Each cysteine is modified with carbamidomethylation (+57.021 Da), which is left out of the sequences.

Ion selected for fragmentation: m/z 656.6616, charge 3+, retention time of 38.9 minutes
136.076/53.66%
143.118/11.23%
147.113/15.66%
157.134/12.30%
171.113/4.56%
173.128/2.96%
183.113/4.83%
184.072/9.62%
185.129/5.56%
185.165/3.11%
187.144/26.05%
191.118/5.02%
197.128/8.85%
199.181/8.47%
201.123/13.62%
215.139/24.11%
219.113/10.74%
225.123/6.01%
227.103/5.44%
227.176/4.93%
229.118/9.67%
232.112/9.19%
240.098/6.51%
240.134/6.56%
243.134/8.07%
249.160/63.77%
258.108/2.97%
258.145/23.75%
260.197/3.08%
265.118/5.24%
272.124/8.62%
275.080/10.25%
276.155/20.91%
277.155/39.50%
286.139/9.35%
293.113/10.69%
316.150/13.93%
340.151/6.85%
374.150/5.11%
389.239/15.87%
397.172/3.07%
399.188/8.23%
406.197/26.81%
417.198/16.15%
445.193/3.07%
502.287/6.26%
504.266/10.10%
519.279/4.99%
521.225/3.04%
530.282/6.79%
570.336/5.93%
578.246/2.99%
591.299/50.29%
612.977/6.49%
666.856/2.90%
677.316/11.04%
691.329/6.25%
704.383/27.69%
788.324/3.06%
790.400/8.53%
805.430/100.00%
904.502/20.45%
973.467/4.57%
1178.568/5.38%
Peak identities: 147.113 [y(1) +K]; 276.155 [y(2) +E]; 389.239 [y(3) +I]; 504.266 [y(4) +D]; 591.299 [y(5) +S]; 704.383 [y(6) +I]; 805.430 [y(7) +T]; 904.502 [y(8) +V]; 1178.568 [y(10) +NC]; 277.155 [b(2) +LY]; 406.197 [b(3) +E]; 519.279 [b(4) +I]; 691.329 [b(6) +DG]; 790.400 [b(7) +V]; 258.145 [y(2)-H2O]; 249.160 [a(2)]; 173.128 [int. VT-CO]; 183.113 [int. VT-H2O]; 187.144 [int. TI-CO]; 197.128 [int. TI-H2O]; 201.123 [int. VT]; 215.139 [int. TI]; 225.123 [int. EI-H2O]; 229.118 [int. ID]; 243.134 [int. EI]; 265.118 [int. YE-CO]; 272.124 [int. DGV]; 275.080 [int. NC]; 286.139 [int. IDG]; 293.113 [int. YE]; 316.150 [int. ISD]; 374.150 [int. VNC]; 417.198 [int. TISD]; 445.193 [int. SDIE]; 521.225 [int. YEID]; 136.076 [imm. Y]
Candidate: LYEIDGVNCVTISDIEK - confident, 99%
Chemical formula: C85H138N20O31S; Calculated mass: 1966.9558 Da; Precursor mass error: +3.7 ppm; Matched intensity: 79%; Backbone bonds with an ion: 13 of 16; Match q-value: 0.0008; Stretches of unproven order: L1-Y2, D5-G6, N8-C9

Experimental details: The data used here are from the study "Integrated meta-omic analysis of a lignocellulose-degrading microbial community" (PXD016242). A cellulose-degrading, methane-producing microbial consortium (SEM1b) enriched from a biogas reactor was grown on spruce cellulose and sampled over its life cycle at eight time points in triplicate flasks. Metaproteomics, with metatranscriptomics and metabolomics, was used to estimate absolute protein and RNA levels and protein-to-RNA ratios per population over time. The enzyme used for digestion was trypsin. Spectra from Q Exactive, fragmentation method HCD.